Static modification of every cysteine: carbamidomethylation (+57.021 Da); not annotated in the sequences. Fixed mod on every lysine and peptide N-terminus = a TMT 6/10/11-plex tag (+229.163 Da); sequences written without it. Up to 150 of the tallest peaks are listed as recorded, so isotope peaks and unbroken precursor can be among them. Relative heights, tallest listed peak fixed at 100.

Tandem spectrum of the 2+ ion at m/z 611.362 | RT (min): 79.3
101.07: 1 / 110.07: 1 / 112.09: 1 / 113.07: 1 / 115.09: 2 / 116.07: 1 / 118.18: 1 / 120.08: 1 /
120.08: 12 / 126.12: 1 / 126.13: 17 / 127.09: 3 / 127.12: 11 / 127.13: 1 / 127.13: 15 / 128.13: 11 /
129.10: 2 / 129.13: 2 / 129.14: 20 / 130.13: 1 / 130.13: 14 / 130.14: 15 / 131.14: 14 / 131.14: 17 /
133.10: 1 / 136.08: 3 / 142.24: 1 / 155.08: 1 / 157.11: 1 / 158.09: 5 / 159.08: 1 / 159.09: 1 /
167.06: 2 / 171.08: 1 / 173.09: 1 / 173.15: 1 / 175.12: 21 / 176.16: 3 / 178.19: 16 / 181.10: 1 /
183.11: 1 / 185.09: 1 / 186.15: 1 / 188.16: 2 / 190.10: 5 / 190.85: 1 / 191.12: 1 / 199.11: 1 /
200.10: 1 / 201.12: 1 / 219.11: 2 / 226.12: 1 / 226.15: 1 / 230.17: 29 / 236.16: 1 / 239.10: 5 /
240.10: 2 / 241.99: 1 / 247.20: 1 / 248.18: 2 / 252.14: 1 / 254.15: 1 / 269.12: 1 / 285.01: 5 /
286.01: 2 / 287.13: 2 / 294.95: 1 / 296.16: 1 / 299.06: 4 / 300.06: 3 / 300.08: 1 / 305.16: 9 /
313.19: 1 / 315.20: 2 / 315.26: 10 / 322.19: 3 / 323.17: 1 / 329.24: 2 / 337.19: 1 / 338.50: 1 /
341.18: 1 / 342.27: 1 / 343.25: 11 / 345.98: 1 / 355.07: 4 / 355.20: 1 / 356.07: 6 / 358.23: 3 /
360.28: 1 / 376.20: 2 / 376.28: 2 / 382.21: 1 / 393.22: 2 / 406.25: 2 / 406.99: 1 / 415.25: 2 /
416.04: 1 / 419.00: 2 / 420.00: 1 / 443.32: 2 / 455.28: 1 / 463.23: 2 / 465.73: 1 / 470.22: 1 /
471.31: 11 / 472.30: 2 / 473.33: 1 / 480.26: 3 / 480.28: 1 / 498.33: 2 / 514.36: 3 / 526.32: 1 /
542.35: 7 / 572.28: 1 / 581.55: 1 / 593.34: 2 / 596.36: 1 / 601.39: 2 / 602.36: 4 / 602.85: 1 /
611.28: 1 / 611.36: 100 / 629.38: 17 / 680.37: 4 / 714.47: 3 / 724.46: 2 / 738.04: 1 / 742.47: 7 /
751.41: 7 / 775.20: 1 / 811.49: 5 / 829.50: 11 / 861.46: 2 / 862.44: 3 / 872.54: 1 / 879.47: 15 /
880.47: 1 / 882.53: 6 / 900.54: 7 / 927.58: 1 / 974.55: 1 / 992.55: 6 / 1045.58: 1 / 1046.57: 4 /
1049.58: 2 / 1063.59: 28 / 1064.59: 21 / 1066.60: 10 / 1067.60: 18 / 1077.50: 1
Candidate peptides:
* LQASISAFR (99%)
Elemental formula: C52[13C]4H93N14[15N]O15
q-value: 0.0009
Protein match: Inverted formin-2 (INF2, Q27J81)
Position in protein: 869-877
Organism: Homo sapiens
Residues whose order the peaks leave open: none
Fragment ions:
101.07 → imm Q
112.09 → imm R-NH3
120.08 → imm F
126.12 → reporter ion
126.13 → reporter ion
127.12 → reporter ion
127.13 → reporter ion
127.13 → reporter ion
128.13 → reporter ion
129.13 → reporter ion
129.14 → reporter ion
130.13 → reporter ion
130.13 → reporter ion
130.14 → reporter ion
131.14 → reporter ion
131.14 → reporter ion
157.11 → y1-H2O
158.09 → y1-NH3
159.08 → internal AS
175.12 → y1
183.11 → internal SI-H2O
191.12 → internal AF-CO
200.10 → internal QA
201.12 → internal SI
219.11 → internal AF
230.17 → whole tag
269.12 → internal QAS-H2O
287.13 → internal QAS
305.16 → y2-NH3
315.26 → a1
322.19 → y2
343.25 → b1
376.20 → y3-NH3
393.22 → y3
443.32 → a2
463.23 → y4-NH3
471.31 → b2
480.26 → y4
514.36 → a3
542.35 → b3
593.34 → y5
601.39 → a4
602.36 → parent-H2O²⁺
602.85 → parent-NH3²⁺
611.36 → parent²⁺
629.38 → b4
680.37 → y6
714.47 → a5
724.46 → b5-H2O
742.47 → b5
751.41 → y7
811.49 → b6-H2O
829.50 → b6
861.46 → y8-H2O
862.44 → y8-NH3
872.54 → a7
879.47 → y8
880.47 → y8 iso1
882.53 → b7-H2O
900.54 → b7

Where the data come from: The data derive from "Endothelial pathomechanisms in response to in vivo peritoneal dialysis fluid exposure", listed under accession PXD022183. Sample source (organism): Homo sapiens. enzyme=trypsin. These are HCD spectra acquired on Q Exactive.